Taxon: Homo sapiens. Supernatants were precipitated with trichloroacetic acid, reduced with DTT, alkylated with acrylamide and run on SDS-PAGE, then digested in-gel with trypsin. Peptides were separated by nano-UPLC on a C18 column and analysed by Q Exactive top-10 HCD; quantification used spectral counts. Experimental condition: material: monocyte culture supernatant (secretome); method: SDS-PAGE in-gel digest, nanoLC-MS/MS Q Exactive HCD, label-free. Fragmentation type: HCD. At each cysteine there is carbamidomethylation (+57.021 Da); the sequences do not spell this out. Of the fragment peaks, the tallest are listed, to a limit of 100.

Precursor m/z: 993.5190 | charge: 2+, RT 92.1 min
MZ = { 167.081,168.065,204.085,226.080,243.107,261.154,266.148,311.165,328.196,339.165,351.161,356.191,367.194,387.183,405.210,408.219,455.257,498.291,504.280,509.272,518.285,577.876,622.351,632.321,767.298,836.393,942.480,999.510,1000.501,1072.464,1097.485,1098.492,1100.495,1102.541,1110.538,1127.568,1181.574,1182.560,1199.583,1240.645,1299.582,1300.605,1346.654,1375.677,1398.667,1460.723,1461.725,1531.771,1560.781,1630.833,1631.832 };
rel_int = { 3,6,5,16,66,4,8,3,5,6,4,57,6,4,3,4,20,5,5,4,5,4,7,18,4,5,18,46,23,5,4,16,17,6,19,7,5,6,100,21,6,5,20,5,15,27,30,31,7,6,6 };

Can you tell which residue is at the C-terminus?
K, that is, lysine.

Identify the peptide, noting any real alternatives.
NQLVAGYLQGPNVNLEEK (very high)

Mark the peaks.
226.080 -> b2-NH3+ | 243.107 -> b2+ | 328.196 -> a3+ | 339.165 -> b3-NH3+ | 356.191 -> b3+ | 387.183 -> y3-H2O+ | 405.210 -> internal YLQ | 455.257 -> b4+ | 509.272 -> b5-NH3+ | 518.285 -> y4+ | 632.321 -> y5+ | 942.480 -> y8+ | 999.510 -> y9+ | 1110.538 -> y10-NH3+ | 1127.568 -> y10+ | 1240.645 -> y11+ | 1460.723 -> y13+ | 1461.725 -> y13+ isotope | 1531.771 -> y14+ | 1630.833 -> y15+ | 1631.832 -> y15+ isotope